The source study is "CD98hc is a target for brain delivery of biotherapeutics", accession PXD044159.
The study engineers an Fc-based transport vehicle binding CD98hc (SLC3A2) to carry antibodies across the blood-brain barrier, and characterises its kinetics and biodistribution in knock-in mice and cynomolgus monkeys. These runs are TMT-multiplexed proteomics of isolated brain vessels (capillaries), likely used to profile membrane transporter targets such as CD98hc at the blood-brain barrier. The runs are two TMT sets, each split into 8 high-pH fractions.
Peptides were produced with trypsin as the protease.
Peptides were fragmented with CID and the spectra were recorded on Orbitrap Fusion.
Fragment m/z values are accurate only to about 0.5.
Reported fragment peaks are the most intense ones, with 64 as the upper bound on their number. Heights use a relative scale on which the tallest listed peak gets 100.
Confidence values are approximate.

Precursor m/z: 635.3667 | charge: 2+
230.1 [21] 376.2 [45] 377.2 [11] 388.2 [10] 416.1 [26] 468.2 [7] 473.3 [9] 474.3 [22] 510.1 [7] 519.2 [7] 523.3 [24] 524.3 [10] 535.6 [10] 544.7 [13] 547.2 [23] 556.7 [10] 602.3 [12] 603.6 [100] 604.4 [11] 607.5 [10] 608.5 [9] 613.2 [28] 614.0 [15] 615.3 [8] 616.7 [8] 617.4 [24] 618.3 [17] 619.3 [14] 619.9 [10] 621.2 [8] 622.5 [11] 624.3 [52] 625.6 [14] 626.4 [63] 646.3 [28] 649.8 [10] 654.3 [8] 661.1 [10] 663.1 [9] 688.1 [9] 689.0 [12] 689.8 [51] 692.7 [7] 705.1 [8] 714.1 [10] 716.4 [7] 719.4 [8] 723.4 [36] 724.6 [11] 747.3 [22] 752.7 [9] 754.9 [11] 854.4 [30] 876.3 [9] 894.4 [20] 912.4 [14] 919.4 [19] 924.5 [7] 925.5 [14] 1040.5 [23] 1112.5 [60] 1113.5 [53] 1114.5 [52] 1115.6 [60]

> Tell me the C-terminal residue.
Lysine, written K.

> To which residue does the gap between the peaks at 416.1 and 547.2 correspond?
That is a gap of 131.1, so it matches methionine (M) (residue mass 131.0).

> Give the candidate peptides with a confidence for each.
(+229.16)-GEMVTFK(+229.16) [firm]

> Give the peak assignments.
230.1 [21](unknown) 376.2 [45](y1) 377.2 [11](y1 isotope) 388.2 [10](a2) 416.1 [26](b2) 468.2 [7](unknown) 473.3 [9](unknown) 474.3 [22](unknown) 510.1 [7](unknown) 519.2 [7](a3) 523.3 [24](y2) 524.3 [10](y2 isotope) 535.6 [10](unknown) 544.7 [13](unknown) 547.2 [23](b3) 556.7 [10](unknown) 602.3 [12](unknown) 603.6 [100](unknown) 604.4 [11](unknown) 607.5 [10](unknown) 608.5 [9](unknown) 613.2 [28](unknown) 614.0 [15](unknown) 615.3 [8](unknown) 616.7 [8](unknown) 617.4 [24](unknown) 618.3 [17](unknown) 619.3 [14](unknown) 619.9 [10](unknown) 621.2 [8](unknown) 622.5 [11](unknown) 624.3 [52](y3) 625.6 [14](unknown) 626.4 [63](precursor-H2O 2+) 646.3 [28](b4) 649.8 [10](unknown) 654.3 [8](unknown) 661.1 [10](unknown) 663.1 [9](unknown) 688.1 [9](unknown) 689.0 [12](unknown) 689.8 [51](unknown) 692.7 [7](unknown) 705.1 [8](unknown) 714.1 [10](unknown) 716.4 [7](unknown) 719.4 [8](unknown) 723.4 [36](y4) 724.6 [11](unknown) 747.3 [22](b5) 752.7 [9](unknown) 754.9 [11](unknown) 854.4 [30](y5) 876.3 [9](b6-H2O) 894.4 [20](b6) 912.4 [14](unknown) 919.4 [19](unknown) 924.5 [7](unknown) 925.5 [14](unknown) 1040.5 [23](unknown) 1112.5 [60](unknown) 1113.5 [53](unknown) 1114.5 [52](unknown) 1115.6 [60](unknown)

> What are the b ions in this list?
b2, b3, b4, b5 and b6.

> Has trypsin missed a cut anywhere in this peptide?
Missed cleavages: none.

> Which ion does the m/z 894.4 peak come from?
m/z 894.4 is assigned as b6, that is, the first 6 residues (GEMVTF), charge 1+.

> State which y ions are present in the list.
y1, y2, y3, y4 and y5.